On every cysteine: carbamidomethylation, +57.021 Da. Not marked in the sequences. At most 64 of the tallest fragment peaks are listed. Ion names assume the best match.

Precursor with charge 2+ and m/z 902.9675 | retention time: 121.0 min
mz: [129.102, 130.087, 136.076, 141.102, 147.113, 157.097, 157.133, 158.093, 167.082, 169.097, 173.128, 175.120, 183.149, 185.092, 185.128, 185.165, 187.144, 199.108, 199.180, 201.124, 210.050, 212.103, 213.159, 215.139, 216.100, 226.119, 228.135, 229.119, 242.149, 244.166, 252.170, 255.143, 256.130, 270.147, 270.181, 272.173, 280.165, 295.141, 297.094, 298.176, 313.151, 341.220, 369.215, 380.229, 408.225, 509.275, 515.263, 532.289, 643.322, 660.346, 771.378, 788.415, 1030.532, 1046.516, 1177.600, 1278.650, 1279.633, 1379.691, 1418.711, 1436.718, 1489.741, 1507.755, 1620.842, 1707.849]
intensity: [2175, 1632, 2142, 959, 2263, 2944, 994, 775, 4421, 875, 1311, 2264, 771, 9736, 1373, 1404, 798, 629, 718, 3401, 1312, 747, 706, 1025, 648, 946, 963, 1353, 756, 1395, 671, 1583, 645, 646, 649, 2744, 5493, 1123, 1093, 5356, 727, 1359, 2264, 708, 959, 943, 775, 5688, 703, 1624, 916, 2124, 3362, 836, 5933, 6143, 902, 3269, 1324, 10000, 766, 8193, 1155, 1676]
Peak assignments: imm(Y) (136.08); a2 (157.10); internal IA-CO (157.13); y1-NH3 (158.09); b2-H2O (167.08); internal SI-CO (173.13); y1 (175.12); b2 (185.09); internal IA (185.13); internal SI (201.12); internal QP (226.12); internal IQ (242.15); y2-NH3 (255.14); a3 (270.18); y2 (272.17); b3-H2O (280.17); b3 (298.18); a4 (341.22); b4 (369.22); b5-H2O (408.23); b6-H2O (509.28); y4-NH3 (515.26); y4 (532.29); y5-NH3 (643.32); y5 (660.35); y6-NH3 (771.38); y8 (1030.53); y9 (1177.60); y10 (1278.65); y11 (1379.69); y12-H2O (1418.71); y12 (1436.72); y13-H2O (1489.74); y13 (1507.76); y14 (1620.84)
Call: PSIAGTTFEIQQPYPR, almost certain
Modified residues: none
Error: +2.7 ppm
Species: Caenorhabditis elegans
Stretches of unproven order: P1-S2, E9-Q11, P13-Y14

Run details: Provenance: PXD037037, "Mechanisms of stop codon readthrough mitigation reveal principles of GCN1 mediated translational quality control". Species in the dataset: Caenorhabditis elegans and Homo sapiens. Digest: trypsin. Fragment spectra were generated by HCD and measured on Q Exactive HF.